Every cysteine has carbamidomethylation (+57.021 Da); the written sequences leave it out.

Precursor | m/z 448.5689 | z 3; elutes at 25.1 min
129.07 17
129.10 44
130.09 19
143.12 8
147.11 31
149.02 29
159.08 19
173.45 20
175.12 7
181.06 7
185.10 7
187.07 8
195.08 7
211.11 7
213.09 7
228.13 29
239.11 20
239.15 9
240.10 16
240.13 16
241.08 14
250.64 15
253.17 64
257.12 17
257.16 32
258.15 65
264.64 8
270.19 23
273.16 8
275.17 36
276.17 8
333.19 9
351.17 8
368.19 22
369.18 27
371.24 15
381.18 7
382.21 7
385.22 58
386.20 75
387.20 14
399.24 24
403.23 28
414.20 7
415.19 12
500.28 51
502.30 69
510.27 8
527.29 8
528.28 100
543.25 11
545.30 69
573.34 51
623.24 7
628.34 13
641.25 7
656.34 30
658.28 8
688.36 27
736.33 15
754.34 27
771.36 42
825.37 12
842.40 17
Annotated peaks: y1 +K = 147.11; y2 +Q = 275.17; y3 +Q = 403.23; y4 +V = 502.30; y5 +A = 573.34; y6 +N[Deamidated] = 688.36; b2 +IR = 270.19; b3 +E = 399.24; b4 +E = 528.28; b4^2 = 264.64; b5 +Q = 656.34; b6 +N[Deamidated] = 771.36; b7 +A = 842.40; y1-H2O = 129.10; y1-NH3 = 130.09; y2-H2O = 257.16; y2-NH3 = 258.15; y3-H2O = 385.22; y3-NH3 = 386.20; b2-NH3 = 253.17; b3-NH3 = 382.21; b4-H2O = 510.27; b6-NH3 = 754.34; b7-NH3 = 825.37; a3 = 371.24; a4 = 500.28; a5 = 628.34; int N[Deamidated]A-CO = 159.08; int N[Deamidated]A = 187.07; int VQ = 228.13; int QQ = 257.12; int QN[Deamidated]AV = 414.20; int REE = 415.19; int REEQ = 543.25
Match: IREEQN[Deamidated]AVQQK
P(correct): 0.99
Chemical formula: C55H94N18O21; Bond coverage: 9 of 10; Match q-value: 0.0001; From protein: Uncharacterized protein (HMPREF0397_0595, D5RBL0); Species: Fusobacterium nucleatum; Neutral mass: 1342.685 Da

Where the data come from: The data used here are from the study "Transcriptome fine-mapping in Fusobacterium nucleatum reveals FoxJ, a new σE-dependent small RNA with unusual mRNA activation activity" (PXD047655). The sample was sourced from Fusobacterium nucleatum subsp. nucleatum ATCC 23726. Experimental condition: strain: ATCC 23726; material: cells; genome: NZ_CP028109.1. Proteins were proteolysed with trypsin. Acquisition details: instrument Orbitrap Fusion, fragmentation HCD.